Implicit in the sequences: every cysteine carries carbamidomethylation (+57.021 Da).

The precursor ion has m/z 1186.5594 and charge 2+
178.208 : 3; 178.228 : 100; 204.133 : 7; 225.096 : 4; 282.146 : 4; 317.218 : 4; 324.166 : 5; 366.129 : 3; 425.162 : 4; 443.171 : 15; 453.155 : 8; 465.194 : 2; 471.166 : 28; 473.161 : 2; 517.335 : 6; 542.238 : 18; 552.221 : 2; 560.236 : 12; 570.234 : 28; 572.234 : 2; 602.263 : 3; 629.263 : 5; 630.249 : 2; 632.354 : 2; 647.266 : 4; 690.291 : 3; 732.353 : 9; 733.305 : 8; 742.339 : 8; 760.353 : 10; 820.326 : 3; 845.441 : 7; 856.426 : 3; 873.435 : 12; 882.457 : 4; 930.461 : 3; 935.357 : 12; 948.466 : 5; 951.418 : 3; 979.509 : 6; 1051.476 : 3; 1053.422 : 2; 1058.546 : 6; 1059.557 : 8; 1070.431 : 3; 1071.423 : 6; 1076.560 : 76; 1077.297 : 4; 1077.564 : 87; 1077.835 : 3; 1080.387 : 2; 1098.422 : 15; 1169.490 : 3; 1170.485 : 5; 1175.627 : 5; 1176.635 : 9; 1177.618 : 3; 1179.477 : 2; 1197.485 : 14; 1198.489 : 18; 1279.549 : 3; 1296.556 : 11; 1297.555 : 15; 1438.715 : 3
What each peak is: 204.13 y(2); 282.15 int(PPS); 317.22 y(3); 324.17 int(SHV); 366.13 int(YSD); 443.17 a(4); 453.16 b(4)-H2O; 471.17 b(4); 517.34 y(5); 542.24 a(5); 552.22 b(5)-H2O; 560.24 int(PPSYD); 570.23 b(5); 647.27 int(PPSYDS); 820.33 b(7); 882.46 y(8); 935.36 b(8); 979.51 y(9); 1058.55 y(10)-H2O; 1070.43 a(9); 1076.56 y(10); 1077.56 y(10) M+1; 1098.42 b(9); 1169.49 a(10); 1175.63 y(11); 1179.48 b(10)-H2O; 1197.49 b(10); 1198.49 b(10) M+1; 1296.56 b(11); 1297.56 b(11) M+1
Match: MDSHVYSDYVVPPSYDSLLGK (prob. 0.99)
Modifications: none | Molecular formula: C107H158N24O35S | Calculated monoisotopic mass: 2371.1042 Da | Precursor error: +0.0 ppm

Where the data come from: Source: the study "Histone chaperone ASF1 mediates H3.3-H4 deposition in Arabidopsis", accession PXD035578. The analysed material came from Arabidopsis thaliana. Recorded for this sample: strain: Col-0; method: IP-MS, 140 min gradient, Orbitrap. Digested with trypsin. Fragmentation was done with HCD.